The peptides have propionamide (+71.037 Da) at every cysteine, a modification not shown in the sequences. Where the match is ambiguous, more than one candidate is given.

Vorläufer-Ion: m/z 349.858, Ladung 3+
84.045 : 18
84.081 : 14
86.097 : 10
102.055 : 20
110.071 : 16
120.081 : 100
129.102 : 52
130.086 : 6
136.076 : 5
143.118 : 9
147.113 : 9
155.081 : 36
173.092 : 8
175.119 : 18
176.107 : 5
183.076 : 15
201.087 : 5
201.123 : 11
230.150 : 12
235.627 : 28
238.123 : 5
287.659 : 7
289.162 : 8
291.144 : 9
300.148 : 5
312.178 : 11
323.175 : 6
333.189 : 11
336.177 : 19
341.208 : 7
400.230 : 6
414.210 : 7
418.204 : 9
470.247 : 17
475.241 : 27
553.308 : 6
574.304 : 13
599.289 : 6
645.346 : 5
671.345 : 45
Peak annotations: [(175.119, "y1"), (289.162, "y2"), (418.204, "y3"), (671.345, "y6"), (336.177, "y6 2+"), (84.045, "E-H2O immonium"), (84.081, "K-NH3 immonium"), (102.055, "E immonium"), (120.081, "F immonium")]
Best match: FTKPGVENR - confident, 99%
Formula: C46H74N14O14; Calculated mass: 1046.5509 Da; Intensity explained: 40%; Bonds covered: 4 of 8; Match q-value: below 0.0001; Protein match: Sterol carrier protein 2 (SCP2, P07857); Observed mass: 1046.552 Da; Order not fixed by the main ion series: F1-K3, P4-V6

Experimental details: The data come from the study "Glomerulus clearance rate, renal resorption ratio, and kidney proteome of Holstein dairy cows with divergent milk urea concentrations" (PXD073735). Organism: Bos taurus. The sample: strain: German Holstein; material: kidney cortex and medulla; medium: total mixed ration, 15% crude protein. Enzyme used for proteolysis: trypsin. Which instrument? Q Exactive HF.